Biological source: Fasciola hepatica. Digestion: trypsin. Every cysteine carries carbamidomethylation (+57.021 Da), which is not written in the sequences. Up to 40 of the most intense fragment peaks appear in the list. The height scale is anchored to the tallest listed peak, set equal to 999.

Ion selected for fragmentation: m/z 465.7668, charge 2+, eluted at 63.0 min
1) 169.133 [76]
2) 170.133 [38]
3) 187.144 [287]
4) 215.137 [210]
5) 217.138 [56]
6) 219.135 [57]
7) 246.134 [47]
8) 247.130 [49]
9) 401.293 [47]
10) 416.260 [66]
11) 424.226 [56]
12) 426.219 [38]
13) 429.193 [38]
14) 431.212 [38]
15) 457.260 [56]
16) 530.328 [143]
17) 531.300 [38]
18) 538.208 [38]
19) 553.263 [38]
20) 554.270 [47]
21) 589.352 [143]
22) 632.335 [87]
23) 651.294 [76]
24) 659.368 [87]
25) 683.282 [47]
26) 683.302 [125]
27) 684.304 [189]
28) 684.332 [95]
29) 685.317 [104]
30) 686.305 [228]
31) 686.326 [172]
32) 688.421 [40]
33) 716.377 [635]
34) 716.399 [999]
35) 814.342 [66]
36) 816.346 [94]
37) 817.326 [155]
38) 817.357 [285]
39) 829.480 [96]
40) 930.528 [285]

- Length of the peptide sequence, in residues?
  Residue count: 8.

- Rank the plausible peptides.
  1) TLGEELIR - near certain, 99%

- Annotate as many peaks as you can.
  a2 187.14
b2 215.14
y3 401.29
prec-17^2 457.26
y4 530.33
y5 659.37
y6 716.40
y7 829.48
prec 930.53

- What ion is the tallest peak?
  m/z 716.399, ion y6, the last 6 residues (GEELIR), charge 1+.

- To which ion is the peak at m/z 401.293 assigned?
  mz=401.293; ion=y3; description=the last 3 residues (LIR), charge 1+

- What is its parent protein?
  Hemoglobin F2 (D915_003340, B5KY09), residues 71 to 78 (other genes whose proteins hold it: 1).

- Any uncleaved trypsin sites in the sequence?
  Zero.